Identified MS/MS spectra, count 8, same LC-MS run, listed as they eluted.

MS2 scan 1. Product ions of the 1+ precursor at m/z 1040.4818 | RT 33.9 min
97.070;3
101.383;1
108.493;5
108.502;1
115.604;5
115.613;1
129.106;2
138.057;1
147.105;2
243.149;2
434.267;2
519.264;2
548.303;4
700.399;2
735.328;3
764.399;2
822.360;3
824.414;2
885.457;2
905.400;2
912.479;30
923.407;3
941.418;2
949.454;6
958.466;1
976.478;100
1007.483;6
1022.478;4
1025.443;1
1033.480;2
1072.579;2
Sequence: SEFEGGKSTV, 0.90
Mass error: -7.4 ppm | Organism: Homo sapiens | Measured neutral mass: 1039.475 Da
Marked peaks:
548.303	y6
735.328	b7
822.360	b8
824.414	y8
905.400	b9-18
923.407	b9
1022.478	parent-18

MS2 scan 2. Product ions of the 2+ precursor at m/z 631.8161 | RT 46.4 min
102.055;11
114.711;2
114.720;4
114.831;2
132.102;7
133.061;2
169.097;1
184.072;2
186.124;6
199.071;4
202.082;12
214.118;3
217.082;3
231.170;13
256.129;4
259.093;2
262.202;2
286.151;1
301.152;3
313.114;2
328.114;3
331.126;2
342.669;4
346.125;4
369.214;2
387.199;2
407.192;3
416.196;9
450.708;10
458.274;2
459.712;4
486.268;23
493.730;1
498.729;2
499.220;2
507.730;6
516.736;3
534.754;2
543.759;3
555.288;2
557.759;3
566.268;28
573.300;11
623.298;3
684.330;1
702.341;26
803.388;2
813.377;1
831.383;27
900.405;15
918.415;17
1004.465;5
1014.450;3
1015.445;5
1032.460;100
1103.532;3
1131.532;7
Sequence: RETVSEESNVL, 0.99
Mass error: +2.1 ppm | Organism: Homo sapiens | Measured neutral mass: 1261.618 Da
Marked peaks:
102.055	imm E
132.102	y1
184.072	internal-SN-18
186.124	internal-NV-28
199.071	internal-SE-18
202.082	internal-SN
214.118	internal-NV
217.082	internal-SE
231.170	y2
259.093	internal-EE
286.151	b2
301.152	internal-SNV
313.114	internal-ESN-18
328.114	internal-SEE-18
331.126	internal-ESN
342.669	b6-18^2+
346.125	internal-SEE
387.199	b3
407.192	b7-18^2+
416.196	b7^2+
450.708	b8-18^2+
458.274	a4
459.712	b8^2+
486.268	b4
507.730	b9-18^2+
516.736	b9^2+
555.288	b5-18
557.759	b10-17^2+
566.268	b10^2+
573.300	b5
623.298	parent-17^2+
684.330	b6-18
702.341	b6
803.388	a7
813.377	b7-18
831.383	b7
900.405	b8-18
918.415	b8
1004.465	a9
1014.450	b9-18
1032.460	b9
1103.532	a10
1131.532	b10

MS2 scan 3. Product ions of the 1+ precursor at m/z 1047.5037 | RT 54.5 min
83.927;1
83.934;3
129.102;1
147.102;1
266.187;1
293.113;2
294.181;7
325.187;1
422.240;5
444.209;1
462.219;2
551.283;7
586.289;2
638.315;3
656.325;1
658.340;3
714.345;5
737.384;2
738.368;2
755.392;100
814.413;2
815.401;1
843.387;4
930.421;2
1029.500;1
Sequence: YEPPVQESV, 0.99
Mass error: +4.2 ppm | Organism: Homo sapiens | Measured neutral mass: 1046.496 Da
Marked peaks:
293.113	b2
294.181	internal-PPV
325.187	internal-PVQ
422.240	internal-PPVQ
444.209	y4-18
462.219	y4
551.283	internal-PPVQE
586.289	b5
638.315	internal-PPVQES
658.340	y6
714.345	b6
737.384	y7-18
738.368	y7-17
755.392	y7
843.387	b7
930.421	b8

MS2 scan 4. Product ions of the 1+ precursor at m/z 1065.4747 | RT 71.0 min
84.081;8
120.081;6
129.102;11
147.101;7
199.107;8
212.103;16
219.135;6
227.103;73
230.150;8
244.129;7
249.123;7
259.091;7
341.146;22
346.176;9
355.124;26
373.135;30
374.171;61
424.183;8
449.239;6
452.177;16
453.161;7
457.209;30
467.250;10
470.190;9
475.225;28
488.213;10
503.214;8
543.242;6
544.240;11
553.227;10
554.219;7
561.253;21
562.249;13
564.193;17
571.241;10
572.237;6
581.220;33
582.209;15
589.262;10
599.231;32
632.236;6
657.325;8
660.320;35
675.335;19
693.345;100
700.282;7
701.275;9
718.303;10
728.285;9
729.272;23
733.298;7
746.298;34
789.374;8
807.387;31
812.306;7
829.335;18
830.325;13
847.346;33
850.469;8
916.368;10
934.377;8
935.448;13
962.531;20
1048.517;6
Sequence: EENPEFTSL, 0.99
Mass error: +1.1 ppm | Organism: Homo sapiens | Measured neutral mass: 1064.467 Da
Marked peaks:
120.081	imm F
199.107	internal-PE-28
212.103	internal-NP
219.135	y2
227.103	internal-PE
249.123	internal-FT
259.091	b2
341.146	internal-ENP
373.135	b3
374.171	internal-PEF
449.239	y4-18
452.177	b4-18
453.161	b4-17
467.250	y4
470.190	b4
488.213	internal-NPEF
562.249	internal-PEFTS
581.220	b5-18
582.209	b5-17
599.231	b5
675.335	y6-18
693.345	y6
718.303	a6
728.285	b6-18
729.272	b6-17
746.298	b6
789.374	y7-18
807.387	y7
829.335	b7-18
830.325	b7-17
847.346	b7
916.368	b8-18
934.377	b8

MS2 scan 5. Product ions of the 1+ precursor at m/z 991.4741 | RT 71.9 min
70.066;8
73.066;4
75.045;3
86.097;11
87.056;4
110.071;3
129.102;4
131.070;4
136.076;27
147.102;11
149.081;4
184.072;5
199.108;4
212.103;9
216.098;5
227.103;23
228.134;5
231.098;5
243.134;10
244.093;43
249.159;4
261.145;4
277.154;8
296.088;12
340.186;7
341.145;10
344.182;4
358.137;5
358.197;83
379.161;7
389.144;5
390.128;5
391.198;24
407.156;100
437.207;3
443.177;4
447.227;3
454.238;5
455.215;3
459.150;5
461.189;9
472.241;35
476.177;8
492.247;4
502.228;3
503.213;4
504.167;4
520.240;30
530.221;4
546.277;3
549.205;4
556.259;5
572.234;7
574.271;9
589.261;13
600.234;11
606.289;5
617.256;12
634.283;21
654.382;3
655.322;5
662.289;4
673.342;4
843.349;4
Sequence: NEYLNPEL, 0.99
Mass error: +1.0 ppm | Organism: Homo sapiens | Measured neutral mass: 990.467 Da
Marked peaks:
70.066	imm P
86.097	imm L/I
87.056	a1
136.076	imm Y
199.108	internal-PE-28
212.103	internal-NP
216.098	a2
227.103	internal-PE
228.134	internal-LN
243.134	y2-18
244.093	b2
249.159	internal-YL-28
261.145	y2
277.154	internal-YL
340.186	y3-18
341.145	internal-NPE
358.197	y3
379.161	a3
391.198	internal-YLN
407.156	b3
455.215	y4-17
472.241	y4
492.247	a4
502.228	b4-18
503.213	b4-17
520.240	b4
606.289	a5
617.256	b5-17
634.283	b5
843.349	b7-17

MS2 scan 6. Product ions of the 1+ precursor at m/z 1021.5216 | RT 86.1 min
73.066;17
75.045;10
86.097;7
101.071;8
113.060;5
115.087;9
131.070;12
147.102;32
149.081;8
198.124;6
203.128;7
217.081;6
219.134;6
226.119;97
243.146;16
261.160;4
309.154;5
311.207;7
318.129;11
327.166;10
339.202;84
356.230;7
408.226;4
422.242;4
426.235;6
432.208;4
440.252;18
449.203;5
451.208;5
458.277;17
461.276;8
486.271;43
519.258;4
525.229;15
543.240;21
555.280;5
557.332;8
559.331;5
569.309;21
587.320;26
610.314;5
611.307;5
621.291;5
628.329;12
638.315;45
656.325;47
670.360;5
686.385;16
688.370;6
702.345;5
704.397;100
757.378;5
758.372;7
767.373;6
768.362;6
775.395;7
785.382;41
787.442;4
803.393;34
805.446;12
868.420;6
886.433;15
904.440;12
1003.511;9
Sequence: SETPQLFTV, 0.99
Mass error: +1.5 ppm | Organism: Homo sapiens | Measured neutral mass: 1020.514 Da
Marked peaks:
86.097	imm L/I
101.071	imm Q
198.124	internal-PQ-28
217.081	b2
219.134	y2
226.119	internal-PQ
261.160	internal-LF
309.154	internal-TPQ-18
318.129	b3
327.166	internal-TPQ
339.202	internal-PQL
440.252	internal-TPQL
461.276	y4-18
486.271	internal-PQLF
525.229	b5-18
543.240	b5
587.320	internal-PQLFT
628.329	a6
638.315	b6-18
656.325	b6
686.385	y6-18
704.397	y6
775.395	a7
785.382	b7-18
787.442	y7-18
803.393	b7
805.446	y7
886.433	b8-18
904.440	b8
1003.511	parent-18

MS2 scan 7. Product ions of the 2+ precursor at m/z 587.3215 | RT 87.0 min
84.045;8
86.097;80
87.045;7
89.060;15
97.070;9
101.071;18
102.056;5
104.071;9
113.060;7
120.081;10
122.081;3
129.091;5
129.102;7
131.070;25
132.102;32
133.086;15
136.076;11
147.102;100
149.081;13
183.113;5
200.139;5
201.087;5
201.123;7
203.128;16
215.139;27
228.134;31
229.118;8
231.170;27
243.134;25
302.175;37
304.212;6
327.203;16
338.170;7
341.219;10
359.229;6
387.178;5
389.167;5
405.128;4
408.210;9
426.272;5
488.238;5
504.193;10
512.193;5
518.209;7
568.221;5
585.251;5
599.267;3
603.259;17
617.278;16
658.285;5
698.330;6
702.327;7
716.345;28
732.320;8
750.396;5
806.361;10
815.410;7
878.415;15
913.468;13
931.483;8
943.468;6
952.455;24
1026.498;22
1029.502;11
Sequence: IDSSDVVVQVL, 0.98
Mass error: -0.4 ppm | Organism: Homo sapiens | Measured neutral mass: 1172.628 Da
Marked peaks:
84.045	imm Q-17
86.097	imm L/I
101.071	imm Q
132.102	y1
201.123	a2
229.118	b2
231.170	y2
327.203	internal-VVQ
341.219	y3-18
359.229	y3
389.167	internal-SSDV
405.128	internal-DSSD
426.272	internal-VVVQ
518.209	b5
599.267	b6-18
617.278	b6
698.330	b7-18
716.345	b7
815.410	b8
943.468	b9

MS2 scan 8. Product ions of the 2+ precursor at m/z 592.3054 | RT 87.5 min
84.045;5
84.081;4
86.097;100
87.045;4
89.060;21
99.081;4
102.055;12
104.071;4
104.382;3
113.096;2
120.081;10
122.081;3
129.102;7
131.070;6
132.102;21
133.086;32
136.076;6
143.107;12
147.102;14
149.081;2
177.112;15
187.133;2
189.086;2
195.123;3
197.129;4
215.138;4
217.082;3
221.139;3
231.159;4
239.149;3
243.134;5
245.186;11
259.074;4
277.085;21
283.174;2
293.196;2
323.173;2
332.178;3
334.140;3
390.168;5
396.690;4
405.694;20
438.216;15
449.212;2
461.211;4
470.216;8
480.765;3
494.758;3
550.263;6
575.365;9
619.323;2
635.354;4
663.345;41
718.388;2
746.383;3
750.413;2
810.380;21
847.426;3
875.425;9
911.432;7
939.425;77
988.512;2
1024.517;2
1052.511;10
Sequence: REYTLM[Oxidation]ELL, 0.99
Mass error: +0.7 ppm | Organism: Homo sapiens | Measured neutral mass: 1182.596 Da
Marked peaks:
84.045	imm E-18
86.097	imm L/I
102.055	imm E
132.102	y1
136.076	imm Y
197.129	internal-TL-18
215.138	internal-TL
243.134	internal-EL
245.186	y2
259.074	internal-M[Oxidation]E-18
277.085	internal-M[Oxidation]E
323.173	b5-18^2+
332.178	b5^2+
390.168	internal-LM[Oxidation]E
396.690	b6-18^2+
405.694	b6^2+
449.212	b3
461.211	b7-18^2+
470.216	b7^2+
550.263	b4
635.354	a5
663.345	b5
746.383	b6-64
810.380	b6
875.425	b7-64
911.432	a7
939.425	b7
988.512	b8-64
1024.517	a8
1052.511	b8

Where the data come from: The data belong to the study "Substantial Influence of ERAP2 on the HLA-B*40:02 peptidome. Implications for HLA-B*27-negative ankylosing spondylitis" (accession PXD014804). Derived from Homo sapiens. Experimental condition: strain: HMy2.C1R transfected with HLA-B*40:02; material: B lymphoblastoid cells; extract: HLA class I-bound peptides (W6/32 immunoaffinity, acid elution). Take into account that no protease digestion was applied to these peptides. MS2 spectra: HCD, acquired on Q Exactive.